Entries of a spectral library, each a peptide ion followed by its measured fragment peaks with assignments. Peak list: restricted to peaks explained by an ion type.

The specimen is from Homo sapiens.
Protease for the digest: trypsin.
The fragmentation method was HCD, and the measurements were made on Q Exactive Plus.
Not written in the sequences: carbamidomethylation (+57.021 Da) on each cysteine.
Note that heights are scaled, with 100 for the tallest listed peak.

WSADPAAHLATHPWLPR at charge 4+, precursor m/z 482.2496
110.071 100 imm. H
131.082 12 internal-SA-CO
159.077 12 internal-SA
159.091 71 imm. W
169.097 10 internal-PA
175.119 23 y1
251.150 14 internal-HL
256.144 8 internal-PW-CO
272.171 13 y2
284.141 8 internal-PW
334.697 52 y5^2
385.256 20 y3
489.605 18 y13^3
545.812 7 y9^2
571.335 31 y4
614.339 10 y10^2
668.388 46 y5
733.901 9 y13^2
805.449 7 y6
977.530 15 y8
1090.614 8 y9
Confidence: confident

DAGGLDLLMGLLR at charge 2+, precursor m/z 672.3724
159.076 38 a2
175.118 38 y1
187.071 28 b2
228.134 11 internal-GGL
229.119 18 internal-LD
244.094 20 b3
286.140 14 internal-GLD
288.203 14 y2
299.172 12 internal-AGGL
301.114 48 b4
343.159 12 internal-GGLD
386.204 19 a5
414.203 12 b5
458.308 48 y4
511.205 14 b6-H2O
589.346 78 y5
702.437 64 y6
815.520 52 y7
930.543 100 y8
1043.610 17 y9
1157.666 25 y11
Confidence: confident

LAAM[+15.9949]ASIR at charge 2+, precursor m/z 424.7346
112.087 7 imm. R-NH3
157.134 75 a2
158.092 11 y1-NH3
175.119 49 y1
185.129 36 b2
201.124 5 internal-SI
323.669 6 y6-H2O^2
358.209 8 y3-NH3
361.152 12 internal-AAM[+15.9949]A
375.236 33 y3
403.201 5 b4
446.272 94 y4
646.331 14 y6-H2O
647.316 34 y6-NH3
664.341 56 y6
717.366 10 y7-H2O
735.378 100 y7
Confidence: confident

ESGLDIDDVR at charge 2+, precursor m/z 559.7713
102.055 13 a1
143.118 21 internal-GL-CO
171.113 9 internal-GL
175.119 35 y1
189.087 13 a2
199.071 13 b2-H2O
201.123 9 internal-LD-CO
217.082 6 b2
229.118 6 internal-LD
256.092 10 b3-H2O
274.104 9 b3
274.187 100 y2
286.139 11 internal-GLD
369.177 8 b4-H2O
389.214 17 y3
484.202 9 b5-H2O
504.241 31 y4
617.325 44 y5
732.352 83 y6
845.437 7 y7
902.457 22 y8
Confidence: confident

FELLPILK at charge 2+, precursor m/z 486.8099
102.055 4 imm. E
120.081 100 imm. F
129.102 6 y1-H2O
130.086 3 y1-NH3
147.112 6 y1
183.149 14 internal-LP-CO
199.181 2 internal-LL-CO
211.144 18 internal-LP
215.139 1 internal-EL-CO
227.175 4 internal-LL
242.186 2 y2-H2O
243.134 3 internal-EL
249.123 44 a2
260.197 18 y2
277.118 26 b2
324.228 17 internal-LLP
373.279 2 y3
390.202 4 b3
437.312 7 internal-LLPI
452.323 2 y4-H2O
470.334 45 y4
583.415 7 y5
696.501 12 y6
807.529 2 y7-H2O
825.542 5 y7
Confidence: confident